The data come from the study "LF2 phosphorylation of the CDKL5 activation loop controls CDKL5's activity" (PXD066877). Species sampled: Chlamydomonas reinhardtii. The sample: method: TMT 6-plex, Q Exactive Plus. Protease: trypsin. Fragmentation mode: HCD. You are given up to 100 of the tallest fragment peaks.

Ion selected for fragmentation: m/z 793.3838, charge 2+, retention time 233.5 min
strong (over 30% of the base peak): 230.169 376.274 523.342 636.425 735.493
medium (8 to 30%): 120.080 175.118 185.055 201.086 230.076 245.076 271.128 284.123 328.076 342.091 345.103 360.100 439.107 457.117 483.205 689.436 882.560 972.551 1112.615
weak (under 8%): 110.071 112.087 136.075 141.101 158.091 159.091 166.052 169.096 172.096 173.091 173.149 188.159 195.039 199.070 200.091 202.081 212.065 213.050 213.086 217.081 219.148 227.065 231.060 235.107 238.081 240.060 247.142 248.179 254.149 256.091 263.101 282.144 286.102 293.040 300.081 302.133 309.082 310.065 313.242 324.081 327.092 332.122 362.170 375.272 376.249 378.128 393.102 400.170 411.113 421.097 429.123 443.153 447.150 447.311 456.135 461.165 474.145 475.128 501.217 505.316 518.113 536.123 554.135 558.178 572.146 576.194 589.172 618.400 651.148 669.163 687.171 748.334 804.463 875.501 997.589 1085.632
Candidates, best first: {"DNDEDDFVLFK(+229.16)": "99%"}
Mods: a TMT 6/10/11-plex tag on K11; Formula: C68[13C]4H105N14[15N]O25; Matched intensity: 67%; Cleavages seen: 9 of 10; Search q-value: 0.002; Protein: MIR domain-containing protein (CHLRE_16g665450v5, A0A2K3CTW4); Residues: 1268-1278; Organism: Chlamydomonas reinhardtii
Peak annotations: 120.080 (immonium F), 202.081 (a(2)), 212.065 (b(2)-H2O), 213.050 (b(2)-NH3), 217.081 (int(DE-CO)), 219.148 (int(FV-CO)), 227.065 (int(DE-H2O)), 230.076 (b(2)), 230.169 (tag ion), 231.060 (int(DD)), 235.107 (int(DF-CO)), 245.076 (int(DE)), 247.142 (int(FV)), 263.101 (int(DF)), 327.092 (b(3)-H2O), 328.076 (b(3)-NH3), 342.091 (int(DED-H2O)), 345.103 (b(3)), 360.100 (int(DED)), 362.170 (int(DFV)), 376.274 (y(1)), 378.128 (int(DDF)), 456.135 (b(4)-H2O), 457.117 (b(4)-NH3), 474.145 (b(4)), 475.128 (int(DEDD)), 523.342 (y(2)), 572.146 (b(5)-NH3), 589.172 (b(5)), 636.425 (y(3)), 687.171 (b(6)-NH3), 735.493 (y(4)), 882.560 (y(5)), 997.589 (y(6)), 1112.615 (y(7))